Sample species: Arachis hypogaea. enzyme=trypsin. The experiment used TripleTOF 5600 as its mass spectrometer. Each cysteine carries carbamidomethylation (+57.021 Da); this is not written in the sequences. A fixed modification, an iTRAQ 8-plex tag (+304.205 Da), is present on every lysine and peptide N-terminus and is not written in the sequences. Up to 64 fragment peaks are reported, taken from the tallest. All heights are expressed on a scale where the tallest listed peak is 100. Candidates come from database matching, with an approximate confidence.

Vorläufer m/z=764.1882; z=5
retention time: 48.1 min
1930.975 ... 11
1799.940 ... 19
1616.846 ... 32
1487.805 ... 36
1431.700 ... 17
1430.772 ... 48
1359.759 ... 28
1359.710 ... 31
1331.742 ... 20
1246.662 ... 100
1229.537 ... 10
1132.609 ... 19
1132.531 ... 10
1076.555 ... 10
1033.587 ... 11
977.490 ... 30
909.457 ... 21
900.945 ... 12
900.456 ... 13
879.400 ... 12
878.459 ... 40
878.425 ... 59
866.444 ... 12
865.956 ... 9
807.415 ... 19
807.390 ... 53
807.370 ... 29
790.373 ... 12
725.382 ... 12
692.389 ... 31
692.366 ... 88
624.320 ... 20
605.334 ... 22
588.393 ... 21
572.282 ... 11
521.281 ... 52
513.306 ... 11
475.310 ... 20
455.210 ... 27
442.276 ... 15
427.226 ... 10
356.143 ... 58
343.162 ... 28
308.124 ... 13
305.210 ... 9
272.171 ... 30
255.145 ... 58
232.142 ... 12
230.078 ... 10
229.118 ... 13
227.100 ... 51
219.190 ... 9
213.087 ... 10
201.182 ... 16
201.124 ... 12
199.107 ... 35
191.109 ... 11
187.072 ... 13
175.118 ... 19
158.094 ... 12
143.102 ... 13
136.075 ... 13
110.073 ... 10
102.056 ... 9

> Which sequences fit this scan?
TDSRPSIANLAGENSIIDNLPEEVVAN[+0.9840]SYGLPR (99%)

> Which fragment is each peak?
1246.662: b9; 692.366: y6; 878.425: y8; 356.143: int. PEE; 255.145: y2-NH3; 807.390: y7; 521.281: b2; 227.100: int. PE; 1430.772: b11; 1487.805: b12; 199.107: int. PE-CO; 1616.846: b13; 272.171: y2; 977.490: y9; 1359.759: b10; 455.210: int. PEEV; 605.334: y5; 909.457: b15++; 1331.742: a10; 1132.609: b8; 175.118: y1; 1799.940: b15-H2O; 1431.700: y13; 442.276: y4; 308.124: int. SYG; 136.075: immonium Y; 900.456: b15-H2O++; 229.118: int. ID; 790.373: y7-NH3; 158.094: y1-NH3; 900.945: b15-NH3++; 1930.975: b16; 1076.555: y10; 305.210: tag ion; 865.956: b14++

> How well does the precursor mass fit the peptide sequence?
Calculation gives m/z 764.1970, hence an error of -11.5 ppm.

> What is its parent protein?
Arachin Ahy-2 (Q647H3), residues 478 to 510; it is shared, with other genes numbering 1.